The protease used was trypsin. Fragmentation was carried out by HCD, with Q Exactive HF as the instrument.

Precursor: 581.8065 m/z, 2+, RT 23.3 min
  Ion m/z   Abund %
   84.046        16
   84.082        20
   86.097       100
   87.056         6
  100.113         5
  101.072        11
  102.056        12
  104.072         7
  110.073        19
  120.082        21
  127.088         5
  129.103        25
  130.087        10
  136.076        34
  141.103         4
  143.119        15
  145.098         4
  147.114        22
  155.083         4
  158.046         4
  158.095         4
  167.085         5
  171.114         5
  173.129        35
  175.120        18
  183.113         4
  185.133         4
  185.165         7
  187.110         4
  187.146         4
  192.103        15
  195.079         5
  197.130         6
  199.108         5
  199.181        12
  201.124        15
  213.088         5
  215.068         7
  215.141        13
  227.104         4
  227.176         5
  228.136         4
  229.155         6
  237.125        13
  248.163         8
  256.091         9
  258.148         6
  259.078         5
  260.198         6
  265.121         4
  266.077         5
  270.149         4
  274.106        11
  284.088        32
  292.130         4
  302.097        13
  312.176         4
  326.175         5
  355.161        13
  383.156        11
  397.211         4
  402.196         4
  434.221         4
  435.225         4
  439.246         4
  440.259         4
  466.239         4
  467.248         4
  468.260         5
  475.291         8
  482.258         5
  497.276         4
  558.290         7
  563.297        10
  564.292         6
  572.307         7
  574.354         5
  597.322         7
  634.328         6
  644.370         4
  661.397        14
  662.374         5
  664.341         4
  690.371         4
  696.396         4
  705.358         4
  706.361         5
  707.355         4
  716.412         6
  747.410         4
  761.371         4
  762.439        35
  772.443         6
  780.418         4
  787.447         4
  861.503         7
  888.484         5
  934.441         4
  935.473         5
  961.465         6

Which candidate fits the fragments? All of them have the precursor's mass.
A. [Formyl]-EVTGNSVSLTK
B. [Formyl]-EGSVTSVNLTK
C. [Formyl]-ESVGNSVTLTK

B; [Formyl]-EGSVTSVNLTK.

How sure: 85%
Matched peaks:
147.11: y1
248.16: y2
475.29: y4
574.35: y5
661.40: y6
762.44: y7
861.50: y8
158.05: b1
215.07: b2
302.10: b3
129.10: y1-H2O
130.09: y1-NH3
644.37: y6-NH3
284.09: b3-H2O
383.16: b4-H2O
274.11: a3
84.05: imm E-H2O
84.08: imm K-NH3
86.10: imm L/I
87.06: imm N
102.06: imm E